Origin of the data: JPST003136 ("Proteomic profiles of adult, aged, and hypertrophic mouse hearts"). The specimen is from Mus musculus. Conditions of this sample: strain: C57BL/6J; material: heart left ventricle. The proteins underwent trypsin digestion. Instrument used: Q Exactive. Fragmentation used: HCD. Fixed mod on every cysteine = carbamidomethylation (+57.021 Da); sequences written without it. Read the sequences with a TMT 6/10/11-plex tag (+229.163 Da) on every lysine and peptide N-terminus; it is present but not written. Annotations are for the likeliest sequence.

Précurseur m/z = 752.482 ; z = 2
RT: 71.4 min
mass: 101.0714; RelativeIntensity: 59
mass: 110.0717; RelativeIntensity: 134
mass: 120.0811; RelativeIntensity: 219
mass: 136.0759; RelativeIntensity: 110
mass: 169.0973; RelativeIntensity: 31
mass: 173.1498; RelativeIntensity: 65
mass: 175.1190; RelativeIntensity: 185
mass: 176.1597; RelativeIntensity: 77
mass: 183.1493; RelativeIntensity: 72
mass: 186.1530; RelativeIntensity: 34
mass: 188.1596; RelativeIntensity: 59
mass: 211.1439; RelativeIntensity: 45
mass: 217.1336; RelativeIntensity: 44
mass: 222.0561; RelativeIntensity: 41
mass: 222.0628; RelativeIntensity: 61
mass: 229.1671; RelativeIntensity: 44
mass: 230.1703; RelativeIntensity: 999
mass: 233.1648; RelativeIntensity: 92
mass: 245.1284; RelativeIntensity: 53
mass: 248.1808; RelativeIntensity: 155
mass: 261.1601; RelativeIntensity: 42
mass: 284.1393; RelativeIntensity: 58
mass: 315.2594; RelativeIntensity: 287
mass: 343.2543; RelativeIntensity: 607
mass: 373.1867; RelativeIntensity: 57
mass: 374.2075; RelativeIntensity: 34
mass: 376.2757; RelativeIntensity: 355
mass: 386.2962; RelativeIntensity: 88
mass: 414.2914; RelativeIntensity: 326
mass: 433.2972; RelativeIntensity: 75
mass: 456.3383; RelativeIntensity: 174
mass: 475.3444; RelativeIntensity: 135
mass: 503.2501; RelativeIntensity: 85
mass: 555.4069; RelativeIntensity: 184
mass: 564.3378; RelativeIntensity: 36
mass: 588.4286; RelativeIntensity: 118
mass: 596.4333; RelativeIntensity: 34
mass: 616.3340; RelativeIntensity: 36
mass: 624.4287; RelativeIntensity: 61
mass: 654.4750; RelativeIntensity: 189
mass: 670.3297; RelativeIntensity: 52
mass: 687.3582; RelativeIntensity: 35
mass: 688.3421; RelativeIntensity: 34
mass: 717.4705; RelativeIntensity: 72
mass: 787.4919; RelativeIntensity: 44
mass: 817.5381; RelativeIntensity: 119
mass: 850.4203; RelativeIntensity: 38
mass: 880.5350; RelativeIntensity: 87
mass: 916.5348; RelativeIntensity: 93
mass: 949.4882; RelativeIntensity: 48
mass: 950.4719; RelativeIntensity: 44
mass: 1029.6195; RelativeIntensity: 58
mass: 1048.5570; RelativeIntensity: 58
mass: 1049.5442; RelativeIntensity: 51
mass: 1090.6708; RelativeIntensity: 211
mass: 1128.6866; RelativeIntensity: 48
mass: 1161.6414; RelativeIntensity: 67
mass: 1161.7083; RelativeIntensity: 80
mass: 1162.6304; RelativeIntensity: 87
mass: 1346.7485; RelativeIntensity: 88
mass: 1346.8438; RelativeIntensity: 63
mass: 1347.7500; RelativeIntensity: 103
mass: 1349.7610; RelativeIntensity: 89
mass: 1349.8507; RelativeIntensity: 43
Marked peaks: y1 (376.2757), y2 (475.3444), y3 (588.4286), y4 (717.4705), y5 (880.5350), y7 (1090.6708), y8 (1161.7083), b1 (343.2543), b2 (414.2914), b4 (624.4287), b5 (787.4919), b6 (916.5348), b7 (1029.6195), b8 (1128.6866), a1 (315.2594), a2 (386.2962), a4 (596.4333), internal-PLY (374.2075), internal-PLYE (503.2501), internal-PLYEL (616.3340), imm(Y) (136.0759), intact tag (230.1703)
Top hit: LAPLYELVK, probability 0.99
Calculated mass: 1502.9478 Da | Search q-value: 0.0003 | Taxon: Mus musculus | Residues the ladder does not order: P3-L4